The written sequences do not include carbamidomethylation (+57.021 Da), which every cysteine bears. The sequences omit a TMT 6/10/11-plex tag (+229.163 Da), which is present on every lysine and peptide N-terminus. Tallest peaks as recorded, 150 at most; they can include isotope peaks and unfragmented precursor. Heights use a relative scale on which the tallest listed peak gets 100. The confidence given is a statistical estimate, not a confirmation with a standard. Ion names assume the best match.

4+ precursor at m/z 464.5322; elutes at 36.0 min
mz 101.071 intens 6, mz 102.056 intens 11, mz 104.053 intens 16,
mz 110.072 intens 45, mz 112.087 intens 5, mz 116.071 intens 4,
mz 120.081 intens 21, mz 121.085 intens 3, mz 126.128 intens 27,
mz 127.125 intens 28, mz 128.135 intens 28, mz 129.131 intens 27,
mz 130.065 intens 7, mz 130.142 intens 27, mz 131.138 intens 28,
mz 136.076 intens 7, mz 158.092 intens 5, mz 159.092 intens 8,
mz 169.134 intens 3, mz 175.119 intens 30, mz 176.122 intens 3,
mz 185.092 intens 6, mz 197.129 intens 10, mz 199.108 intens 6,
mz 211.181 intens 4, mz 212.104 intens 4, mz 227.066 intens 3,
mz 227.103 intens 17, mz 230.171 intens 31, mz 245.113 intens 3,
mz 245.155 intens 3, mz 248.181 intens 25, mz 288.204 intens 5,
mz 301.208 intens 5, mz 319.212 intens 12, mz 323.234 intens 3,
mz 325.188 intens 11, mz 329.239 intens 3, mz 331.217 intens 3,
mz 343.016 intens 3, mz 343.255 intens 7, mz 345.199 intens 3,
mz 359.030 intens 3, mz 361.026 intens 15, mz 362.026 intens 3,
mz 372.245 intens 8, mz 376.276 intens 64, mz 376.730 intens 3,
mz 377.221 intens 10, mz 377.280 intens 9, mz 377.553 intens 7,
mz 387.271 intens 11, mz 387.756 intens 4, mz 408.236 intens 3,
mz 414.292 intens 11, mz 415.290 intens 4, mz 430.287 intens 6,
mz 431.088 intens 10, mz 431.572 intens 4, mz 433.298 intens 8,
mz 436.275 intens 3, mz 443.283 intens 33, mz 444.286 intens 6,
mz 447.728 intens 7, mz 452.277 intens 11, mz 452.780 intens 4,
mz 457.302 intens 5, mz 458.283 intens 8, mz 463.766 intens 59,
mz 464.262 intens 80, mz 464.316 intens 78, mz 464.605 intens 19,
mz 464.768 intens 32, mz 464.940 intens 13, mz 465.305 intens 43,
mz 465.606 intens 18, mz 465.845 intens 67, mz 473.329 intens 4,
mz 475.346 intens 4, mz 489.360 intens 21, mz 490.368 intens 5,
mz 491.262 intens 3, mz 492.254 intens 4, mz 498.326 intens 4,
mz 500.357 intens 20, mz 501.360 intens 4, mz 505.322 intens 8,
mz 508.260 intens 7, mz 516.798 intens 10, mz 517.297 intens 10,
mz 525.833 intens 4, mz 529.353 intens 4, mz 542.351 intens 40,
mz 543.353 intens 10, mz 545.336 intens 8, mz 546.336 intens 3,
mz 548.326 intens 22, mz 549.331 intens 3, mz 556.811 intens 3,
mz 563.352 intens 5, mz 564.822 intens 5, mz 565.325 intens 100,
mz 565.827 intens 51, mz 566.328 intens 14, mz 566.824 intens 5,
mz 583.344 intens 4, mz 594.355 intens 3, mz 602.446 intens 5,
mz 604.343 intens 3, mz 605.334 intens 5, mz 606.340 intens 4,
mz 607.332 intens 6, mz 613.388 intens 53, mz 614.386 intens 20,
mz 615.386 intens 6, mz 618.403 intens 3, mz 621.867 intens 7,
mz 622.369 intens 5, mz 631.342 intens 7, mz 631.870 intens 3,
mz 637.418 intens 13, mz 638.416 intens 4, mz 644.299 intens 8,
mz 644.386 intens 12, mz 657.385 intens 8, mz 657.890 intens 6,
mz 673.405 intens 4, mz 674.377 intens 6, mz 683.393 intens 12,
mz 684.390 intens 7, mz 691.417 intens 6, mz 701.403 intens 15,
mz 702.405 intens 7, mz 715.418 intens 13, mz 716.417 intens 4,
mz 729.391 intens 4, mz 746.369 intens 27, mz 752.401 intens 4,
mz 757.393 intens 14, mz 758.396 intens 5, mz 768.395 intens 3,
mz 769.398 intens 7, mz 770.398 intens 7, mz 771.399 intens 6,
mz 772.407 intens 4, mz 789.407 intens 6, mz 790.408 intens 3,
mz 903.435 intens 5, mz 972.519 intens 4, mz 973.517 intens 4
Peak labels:
175.119 y1 +R
323.234 y3²⁺ +LK
387.756 y4²⁺ +E
452.277 y5²⁺ +E
516.798 y6²⁺ +E
565.325 y7²⁺ +P
377.221 y7³⁺
621.867 y8²⁺ +L
657.385 y9²⁺ +A
301.208 b1 +A
372.245 b2 +A
443.283 b3 +A
542.351 b4 +V
613.388 b5 +A
158.092 y1-NH3
556.811 y7-NH3²⁺
415.290 a3
102.056 immonium E
112.087 immonium R-NH3
230.171 tag ion
126.128 reporter
127.125 reporter
128.135 reporter
129.131 reporter
130.142 reporter
131.138 reporter
176.122 y1 iso1
377.553 y7³⁺ iso1
444.286 b3 iso1
452.780 y5²⁺ iso1
517.297 y6²⁺ iso1
543.353 b4 iso1
565.827 y7²⁺ iso1
566.328 y7²⁺ iso2
614.386 b5 iso1
615.386 b5 iso2
622.369 y8²⁺ iso1
657.890 y9²⁺ iso1
Best match: AAAVALPEEELKR
Conf.: confident, 99%
Could also be: n/a
Modified residues: only the fixed ones
Theoretical neutral mass: 1854.0980 Da
Mass error: +0.9 ppm
Explained intensity: 36%
Bond coverage: 11 of 12
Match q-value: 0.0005
Observed mass: 1854.100 Da

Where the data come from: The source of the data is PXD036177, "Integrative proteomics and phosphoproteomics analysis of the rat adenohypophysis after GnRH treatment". Source organism: Rattus norvegicus. Sample conditions: material: adenohypophysis; multiplexed conditions: negative control and GnRH (gonadorelin) treated. The sample was digested using trypsin. Fragmentation by HCD; spectra measured on Q Exactive HF.